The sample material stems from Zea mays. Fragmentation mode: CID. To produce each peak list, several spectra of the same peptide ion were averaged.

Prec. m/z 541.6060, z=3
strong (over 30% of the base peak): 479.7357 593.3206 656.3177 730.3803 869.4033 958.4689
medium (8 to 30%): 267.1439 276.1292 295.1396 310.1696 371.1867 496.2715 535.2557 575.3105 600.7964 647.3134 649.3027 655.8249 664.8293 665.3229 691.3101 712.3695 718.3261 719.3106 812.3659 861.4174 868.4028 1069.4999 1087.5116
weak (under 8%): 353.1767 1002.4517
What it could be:
1. FFQLEPMHPSVYK 0.99
Calculated monoisotopic mass: 1621.7963 Da | Matched intensity: 83% | Bond coverage: 9 of 12 | Residues whose order the peaks leave open: S10-V11, Y12-K13
Identified fragments: 267.14 [a2] | 276.13 [int. FQ] | 295.14 [b2] | 310.17 [y2] | 353.18 [int. QLE-H2O] | 371.19 [int. QLE] | 479.74 [y8 2+] | 496.27 [y4] | 535.26 [y9-H2O 2+] | 575.31 [y5-H2O] | 593.32 [y5] | 600.80 [y10 2+] | 647.31 [b5-H2O] | 649.30 [int. PMHPSV] | 655.82 [y11-H2O 2+] | 656.32 [y11-NH3 2+] | 664.83 [y11 2+] | 665.32 [b5] | 712.37 [y6-H2O] | 730.38 [y6] | 861.42 [y7] | 958.47 [y8] | 1069.50 [y9-H2O] | 1087.51 [y9]